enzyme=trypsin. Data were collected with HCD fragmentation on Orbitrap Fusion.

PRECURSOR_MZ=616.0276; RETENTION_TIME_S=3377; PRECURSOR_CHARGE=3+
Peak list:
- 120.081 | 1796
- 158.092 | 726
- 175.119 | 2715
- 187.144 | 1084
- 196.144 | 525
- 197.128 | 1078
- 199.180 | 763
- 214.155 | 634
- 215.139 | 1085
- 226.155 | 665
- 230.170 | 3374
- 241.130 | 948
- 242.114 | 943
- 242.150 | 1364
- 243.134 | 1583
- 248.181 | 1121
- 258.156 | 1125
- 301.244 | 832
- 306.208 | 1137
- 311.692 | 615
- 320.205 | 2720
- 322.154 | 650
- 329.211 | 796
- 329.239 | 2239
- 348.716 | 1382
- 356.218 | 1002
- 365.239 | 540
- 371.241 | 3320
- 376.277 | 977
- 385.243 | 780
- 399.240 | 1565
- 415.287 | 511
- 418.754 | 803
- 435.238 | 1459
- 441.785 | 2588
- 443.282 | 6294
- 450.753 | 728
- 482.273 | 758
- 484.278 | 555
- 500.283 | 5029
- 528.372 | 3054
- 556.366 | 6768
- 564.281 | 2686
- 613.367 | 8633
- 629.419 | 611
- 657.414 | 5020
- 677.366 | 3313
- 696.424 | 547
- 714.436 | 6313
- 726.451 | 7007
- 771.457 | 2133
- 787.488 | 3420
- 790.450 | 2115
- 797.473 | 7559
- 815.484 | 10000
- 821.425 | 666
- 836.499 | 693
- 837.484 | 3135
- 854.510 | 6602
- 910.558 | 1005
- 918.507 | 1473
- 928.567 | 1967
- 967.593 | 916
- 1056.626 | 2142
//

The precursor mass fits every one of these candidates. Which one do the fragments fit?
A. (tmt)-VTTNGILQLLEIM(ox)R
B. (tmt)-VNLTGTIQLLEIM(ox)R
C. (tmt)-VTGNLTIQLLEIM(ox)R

B = (tmt)-VNLTGTIQLLEIM(ox)R.

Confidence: 99%
What each peak is: 815.484 [b6], 613.367 [y5-CH4SO], 797.473 [b6-H2O], 726.451 [y6-CH4SO], 556.366 [b3], 854.510 [y7-CH4SO], 714.436 [b5], 443.282 [b2], 500.283 [y4-CH4SO], 657.414 [b4], 787.488 [a6], 230.170 [cleaved tag], 371.241 [y3-CH4SO], 677.366 [y5], 528.372 [a3], 175.119 [y1], 564.281 [y4], 329.239 [b1], 1056.626 [b8], 790.450 [y6], 928.567 [b7], 243.134 [int. LE], 918.507 [y7], 435.238 [y3], 242.150 [int. IQ], 258.156 [y2-CH4SO], 215.139 [int. LT], 187.144 [int. LT-CO], 197.128 [int. LT-H2O], 910.558 [b7-H2O], 356.218 [int. LLE], 967.593 [y8-CH4SO], 301.244 [a1], 450.753 [y7-H2O(2+)], 158.092 [y1-NH3], 322.154 [y2], 214.155 [int. IQ-CO], 629.419 [a4], 484.278 [int. QLLE], 696.424 [b5-H2O], 415.287 [a2]